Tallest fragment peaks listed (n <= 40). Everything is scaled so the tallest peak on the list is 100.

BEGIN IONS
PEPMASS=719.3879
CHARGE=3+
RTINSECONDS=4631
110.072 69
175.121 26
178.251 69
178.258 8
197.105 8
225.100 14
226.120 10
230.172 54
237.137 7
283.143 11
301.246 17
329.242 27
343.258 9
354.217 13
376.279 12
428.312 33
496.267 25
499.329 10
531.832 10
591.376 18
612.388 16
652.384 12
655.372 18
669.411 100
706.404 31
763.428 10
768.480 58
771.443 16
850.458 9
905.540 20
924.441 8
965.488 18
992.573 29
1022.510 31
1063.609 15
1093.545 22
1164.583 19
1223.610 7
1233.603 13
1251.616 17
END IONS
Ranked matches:
  (tmt)-VVYDGSN(deam)GAASHVGPQVLR	0.99
Modifications: a TMT 6/10/11-plex tag on the N-terminus and deamidation on N7 | Intensity explained: 78% | Cleavages seen: 15 of 18 | Source protein: Phosphoglucosamine mutase (glmM, Q24NW7) | Neutral mass: 2155.142 Da | Residues the ladder does not order: P15-L18
Labelled peaks: 110.072 is immonium H | 175.121 is y1 | 197.105 is int(SH-CO) | 225.100 is int(SH) | 226.120 is int(PQ) | 230.172 is whole tag | 237.137 is int(HV) | 283.143 is int(GPQ) | 301.246 is a1 | 329.242 is b1 | 428.312 is b2 | 591.376 is b3 | 612.388 is y5 | 652.384 is y6-NH3 | 669.411 is y6 | 706.404 is b4 | 763.428 is b5 | 768.480 is y7 | 850.458 is b6 | 905.540 is y8 | 965.488 is b7 | 992.573 is y9 | 1022.510 is b8 | 1063.609 is y10 | 1093.545 is b9 | 1164.583 is b10 | 1233.603 is b11-H2O | 1251.616 is b11

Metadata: The sample comes from Desulfitobacterium hafniense DCB-2. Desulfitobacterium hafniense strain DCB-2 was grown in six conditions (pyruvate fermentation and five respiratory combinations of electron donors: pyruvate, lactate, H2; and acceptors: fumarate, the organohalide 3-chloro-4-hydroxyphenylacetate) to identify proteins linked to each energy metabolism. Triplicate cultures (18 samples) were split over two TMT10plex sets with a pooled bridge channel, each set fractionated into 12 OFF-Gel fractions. Sample conditions: strain: DCB-2; material: cells; extract: OFF-Gel peptide fraction; fraction: 05. Enzymatic digestion was performed using trypsin. Spectra from Orbitrap Fusion Lumos, fragmentation method HCD.